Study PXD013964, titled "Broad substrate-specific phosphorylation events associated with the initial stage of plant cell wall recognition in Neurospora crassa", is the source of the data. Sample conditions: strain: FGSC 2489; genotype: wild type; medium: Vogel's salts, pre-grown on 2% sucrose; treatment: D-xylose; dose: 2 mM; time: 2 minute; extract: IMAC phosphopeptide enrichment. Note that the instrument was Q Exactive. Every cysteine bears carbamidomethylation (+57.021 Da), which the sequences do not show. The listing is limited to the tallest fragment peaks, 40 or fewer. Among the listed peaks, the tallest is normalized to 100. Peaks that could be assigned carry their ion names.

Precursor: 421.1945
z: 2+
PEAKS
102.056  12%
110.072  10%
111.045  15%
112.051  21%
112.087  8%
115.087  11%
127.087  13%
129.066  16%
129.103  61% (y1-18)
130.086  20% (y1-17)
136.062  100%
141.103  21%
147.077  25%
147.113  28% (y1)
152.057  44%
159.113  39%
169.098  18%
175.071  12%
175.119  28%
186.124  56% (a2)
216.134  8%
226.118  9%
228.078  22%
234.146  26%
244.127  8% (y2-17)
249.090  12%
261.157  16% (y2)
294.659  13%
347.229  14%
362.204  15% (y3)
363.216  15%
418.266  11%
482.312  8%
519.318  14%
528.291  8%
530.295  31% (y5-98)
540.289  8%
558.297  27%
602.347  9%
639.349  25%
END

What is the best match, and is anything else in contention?
NVS(ph)VTNK
Probability correct: 0.98
Next best: none close

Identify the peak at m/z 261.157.
The m/z 261.157 peak is y2, meaning the last 2 residues (NK), charge 1+.

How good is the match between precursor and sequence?
Theoretical m/z = 421.1944, thus error = +0.2 ppm.

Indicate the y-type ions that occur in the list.
y1, y2 and y3.